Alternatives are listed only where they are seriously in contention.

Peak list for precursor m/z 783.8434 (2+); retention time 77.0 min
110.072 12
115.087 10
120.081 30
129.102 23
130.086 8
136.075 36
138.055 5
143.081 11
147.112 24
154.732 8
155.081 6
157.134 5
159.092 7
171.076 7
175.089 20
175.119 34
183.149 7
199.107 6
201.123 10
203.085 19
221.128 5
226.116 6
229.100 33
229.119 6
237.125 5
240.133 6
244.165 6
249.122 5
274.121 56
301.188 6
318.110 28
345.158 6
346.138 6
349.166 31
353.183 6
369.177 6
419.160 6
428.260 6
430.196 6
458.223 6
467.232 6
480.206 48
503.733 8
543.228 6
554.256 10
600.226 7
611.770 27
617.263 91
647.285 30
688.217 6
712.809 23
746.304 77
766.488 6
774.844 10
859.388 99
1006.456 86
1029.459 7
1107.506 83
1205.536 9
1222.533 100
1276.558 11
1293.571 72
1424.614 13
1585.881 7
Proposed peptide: AAMADTFLEHMC(+71.04)R
Estimated confidence: 99%
Close rivals: none in contention
PTMs: propionamide on C12; Calculated mass: 1565.6789 Da; Intensity explained: 77%; Bonds covered: 11 of 12; Protein's organism: Homo sapiens; Measured neutral mass: 1565.672 Da; Residues the ladder does not order: none
Marked peaks: 175.12 is y1; 349.17 is y2; 480.21 is y3; 617.26 is y4; 746.30 is y5; 859.39 is y6; 430.20 is y6²⁺; 1006.46 is y7; 503.73 is y7²⁺; 1107.51 is y8; 554.26 is y8²⁺; 1222.53 is y9; 611.77 is y9²⁺; 1293.57 is y10; 647.29 is y10²⁺; 1424.61 is y11; 712.81 is y11²⁺; 143.08 is b2; 274.12 is b3; 345.16 is b4; 543.23 is b6-H2O; 115.09 is a2; 774.84 is precursor-H2O²⁺; 175.09 is internal AM-CO; 203.09 is internal AM; 221.13 is internal TF-CO; 249.12 is internal TF; 318.11 is internal MAD; 419.16 is internal MADT; 110.07 is imm(H); 120.08 is imm(F)

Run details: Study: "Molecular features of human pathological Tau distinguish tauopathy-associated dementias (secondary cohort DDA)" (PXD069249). Organism(s): Homo sapiens. The sample: material: brain tissue, Brodmann area 39; extract: sarkosyl-insoluble fraction; clinical group: progressive supranuclear palsy. Peptides were produced with trypsin as the protease. Instrument: Q Exactive HF, HCD.